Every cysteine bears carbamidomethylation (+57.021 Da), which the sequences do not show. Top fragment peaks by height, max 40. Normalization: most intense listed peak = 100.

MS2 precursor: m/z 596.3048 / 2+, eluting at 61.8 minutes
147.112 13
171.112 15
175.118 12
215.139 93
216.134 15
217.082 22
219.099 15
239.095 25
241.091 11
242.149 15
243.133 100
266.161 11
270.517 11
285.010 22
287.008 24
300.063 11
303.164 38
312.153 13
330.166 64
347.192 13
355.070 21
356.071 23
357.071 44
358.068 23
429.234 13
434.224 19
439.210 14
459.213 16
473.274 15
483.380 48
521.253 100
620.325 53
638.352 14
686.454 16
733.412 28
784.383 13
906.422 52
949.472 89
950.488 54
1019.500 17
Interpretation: IESELVSSKAE (strong)
Modifications: none; Elemental formula: C50H86N12O21; Error: -6.7 ppm; Intensity explained: 57%; Backbone bonds with an ion: 8 of 10; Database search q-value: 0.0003
Peak assignments: 219.099: y2 +AE, 347.192: y3 +K, 434.224: y4 +S, 521.253: y5 +S, 620.325: y6 +V, 733.412: y7 +L, 949.472: y9 +SE, 243.133: b2 +IE, 330.166: b3 +S, 459.213: b4 +E, 312.153: b3-H2O, 215.139: a2, 216.134: int SK, 217.082: int ES, 303.164: int SSK, 429.234: int SELV

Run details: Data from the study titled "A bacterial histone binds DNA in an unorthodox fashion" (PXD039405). Conditions of this sample: organism: Bdellovibrio bacteriovorus; material: cells; extract: whole cell extract; method: Q Exactive, HCD, 120 min gradient. The proteins underwent trypsin digestion. MS2 fragmentation method: HCD.